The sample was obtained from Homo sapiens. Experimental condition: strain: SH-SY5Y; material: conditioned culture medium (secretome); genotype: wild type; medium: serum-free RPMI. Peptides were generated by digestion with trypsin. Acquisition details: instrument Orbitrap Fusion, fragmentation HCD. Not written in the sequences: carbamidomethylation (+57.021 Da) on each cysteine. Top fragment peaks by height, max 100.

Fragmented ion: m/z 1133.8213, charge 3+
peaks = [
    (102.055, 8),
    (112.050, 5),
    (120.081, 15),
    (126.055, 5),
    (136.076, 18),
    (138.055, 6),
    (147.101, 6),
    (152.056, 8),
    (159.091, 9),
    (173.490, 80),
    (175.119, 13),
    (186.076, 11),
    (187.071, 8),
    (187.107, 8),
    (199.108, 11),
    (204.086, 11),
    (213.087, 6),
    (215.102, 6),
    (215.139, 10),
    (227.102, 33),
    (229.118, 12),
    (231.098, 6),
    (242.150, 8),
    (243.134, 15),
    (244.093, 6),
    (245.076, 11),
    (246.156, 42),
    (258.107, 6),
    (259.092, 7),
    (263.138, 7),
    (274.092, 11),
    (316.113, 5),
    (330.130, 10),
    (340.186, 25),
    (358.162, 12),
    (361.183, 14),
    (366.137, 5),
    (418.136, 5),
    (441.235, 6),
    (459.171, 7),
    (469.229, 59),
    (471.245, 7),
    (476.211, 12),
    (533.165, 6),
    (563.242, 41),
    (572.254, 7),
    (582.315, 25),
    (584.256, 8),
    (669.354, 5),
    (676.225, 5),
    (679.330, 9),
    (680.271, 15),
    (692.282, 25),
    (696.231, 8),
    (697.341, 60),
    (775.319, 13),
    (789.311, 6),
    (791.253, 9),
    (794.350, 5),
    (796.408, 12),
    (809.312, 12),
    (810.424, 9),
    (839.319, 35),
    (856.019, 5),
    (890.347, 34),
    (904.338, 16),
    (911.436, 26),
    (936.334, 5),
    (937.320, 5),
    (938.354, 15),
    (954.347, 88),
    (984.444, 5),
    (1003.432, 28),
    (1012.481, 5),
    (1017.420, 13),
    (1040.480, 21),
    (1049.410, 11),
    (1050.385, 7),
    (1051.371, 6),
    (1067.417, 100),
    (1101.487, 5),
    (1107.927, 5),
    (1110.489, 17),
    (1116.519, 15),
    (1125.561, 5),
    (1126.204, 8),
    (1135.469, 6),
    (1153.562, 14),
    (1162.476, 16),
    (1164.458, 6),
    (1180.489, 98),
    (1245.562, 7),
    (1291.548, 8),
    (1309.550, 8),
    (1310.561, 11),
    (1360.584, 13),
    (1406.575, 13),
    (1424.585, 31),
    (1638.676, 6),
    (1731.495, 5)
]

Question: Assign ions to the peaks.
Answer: 102.055 Imm-E, 136.076 Imm-Y, 175.119 y1, 187.071 int DA, 187.107 int DV-CO, 199.108 int PE-CO, 215.102 int DV, 215.139 int EI-CO, 227.102 int PE, 229.118 int ID, 231.098 int EE-CO, 243.134 int EI, 245.076 int DE, 246.156 y2, 258.107 int QE, 259.092 int EE, 330.130 int DVD, 340.186 int EIP, 358.162 int EID, 361.183 y3, 418.136 int CQE, 459.171 int DVDE, 469.229 int EEIP, 471.245 int LEID, 476.211 y4, 533.165 int DCQE, 563.242 y5, 582.315 int PELEI, 680.271 b5, 692.282 y6, 697.341 int PELEID, 775.319 y7-CH4SO, 809.312 b6, 839.319 y7, 890.347 y8-CH4SO, 936.334 y8-H2O, 937.320 y8-NH3, 938.354 b7, 954.347 y8, 1003.432 y25 3+, 1049.410 y9-H2O, 1101.487 y19-H2O 2+, 1110.489 y19 2+, 1116.519 y10-CH4SO, 1162.476 b9-H2O, 1180.489 b9, 1245.562 y11-CH4SO, 1291.548 y11-H2O, 1309.550 y11, 1310.561 y11 M+1, 1360.584 y12-CH4SO, 1406.575 b11, 1424.585 y12, 1638.676 y14

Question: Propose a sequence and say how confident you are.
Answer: LYDCQEEEIPELEIDVDELLDM(ox)ESDDAR
Match probability: 99%
Close rivals: none close